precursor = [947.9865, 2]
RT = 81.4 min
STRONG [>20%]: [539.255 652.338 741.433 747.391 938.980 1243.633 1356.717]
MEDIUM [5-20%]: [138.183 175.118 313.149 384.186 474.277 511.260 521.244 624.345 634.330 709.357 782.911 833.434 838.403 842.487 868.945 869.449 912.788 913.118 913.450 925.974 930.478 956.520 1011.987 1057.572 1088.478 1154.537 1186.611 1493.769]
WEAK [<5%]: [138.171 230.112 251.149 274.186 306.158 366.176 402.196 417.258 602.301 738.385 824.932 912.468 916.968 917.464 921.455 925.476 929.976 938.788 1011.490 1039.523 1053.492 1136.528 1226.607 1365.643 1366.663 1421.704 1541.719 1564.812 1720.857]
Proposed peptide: ASATAHIGETNTPGLGGK[Carbamidomethyl]R - 75%
Neutral mass: 1893.958 Da
Peak identities: 175.118 [y1 +R]; 417.258 [y3 +GK[Carbamidomethyl]]; 474.277 [y4 +G]; 741.433 [y7 +PGL]; 842.487 [y8 +T]; 956.520 [y9 +N]; 1057.572 [y10 +T]; 1186.611 [y11 +E]; 1243.633 [y12 +G]; 1356.717 [y13 +I]; 1493.769 [y14 +H]; 747.391 [y14^2+]; 1564.812 [y15 +A]; 782.911 [y15^2+]; 833.434 [y16^2+ +T]; 868.945 [y17^2+ +A]; 912.468 [y18^2+ +S]; 230.112 [b3 +ASA]; 402.196 [b5 +TA]; 539.255 [b6 +H]; 652.338 [b7 +I]; 709.357 [b8 +G]; 838.403 [b9 +E]; 1053.492 [b11 +TN]; 1154.537 [b12 +T]; 1421.704 [b15 +PGL]; 1720.857 [b18 +GGK[Carbamidomethyl]]; 1226.607 [y12-NH3]; 738.385 [y14-H2O^2+]; 313.149 [b4-H2O]; 384.186 [b5-H2O]; 521.244 [b6-H2O]; 634.330 [b7-H2O]; 1136.528 [b12-H2O]; 511.260 [a6]; 624.345 [a7]; 938.980 [precursor-H2O^2+]; 251.149 [int HI]; 869.449 [y17^2+ M+1]

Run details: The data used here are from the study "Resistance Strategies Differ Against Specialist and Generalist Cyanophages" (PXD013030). Sample conditions: organism: Synechococcus; treatment: cyanophage infection. The proteins underwent trypsin digestion. MS2 spectra: HCD, acquired on Q Exactive.